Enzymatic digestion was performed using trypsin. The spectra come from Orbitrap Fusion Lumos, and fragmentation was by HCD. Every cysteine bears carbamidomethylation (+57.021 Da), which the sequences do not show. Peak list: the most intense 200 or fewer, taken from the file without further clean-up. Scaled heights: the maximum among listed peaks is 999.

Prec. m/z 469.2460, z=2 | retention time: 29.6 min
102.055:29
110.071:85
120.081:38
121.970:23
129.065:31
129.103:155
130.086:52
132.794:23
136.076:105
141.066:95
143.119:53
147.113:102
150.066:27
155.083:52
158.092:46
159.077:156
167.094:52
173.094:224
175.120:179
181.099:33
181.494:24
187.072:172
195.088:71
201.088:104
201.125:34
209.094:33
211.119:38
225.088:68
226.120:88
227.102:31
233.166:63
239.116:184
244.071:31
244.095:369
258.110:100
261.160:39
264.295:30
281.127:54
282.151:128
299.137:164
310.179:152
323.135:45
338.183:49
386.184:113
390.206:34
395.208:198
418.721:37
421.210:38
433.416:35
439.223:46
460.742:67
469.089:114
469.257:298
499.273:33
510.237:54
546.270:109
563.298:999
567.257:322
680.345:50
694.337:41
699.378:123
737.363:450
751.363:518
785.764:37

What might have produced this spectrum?
* THFIEYK [confident]

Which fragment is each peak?
102.055 -> immonium E, 110.071 -> immonium H, 120.081 -> immonium F, 129.103 -> y1-H2O, 130.086 -> y1-NH3, 136.076 -> immonium Y, 147.113 -> y1, 211.119 -> a2, 239.116 -> b2, 310.179 -> y2, 386.184 -> b3, 418.721 -> y6(2+), 421.210 -> y3-H2O, 439.223 -> y3, 499.273 -> b4, 699.378 -> y5
Likely also present: GEGMPQYR [z=2] - 175.120 -> y1, 187.072 -> b2, 244.095 -> b3, 338.183 -> y2, 563.298 -> y4, 694.337 -> y5, 751.363 -> y6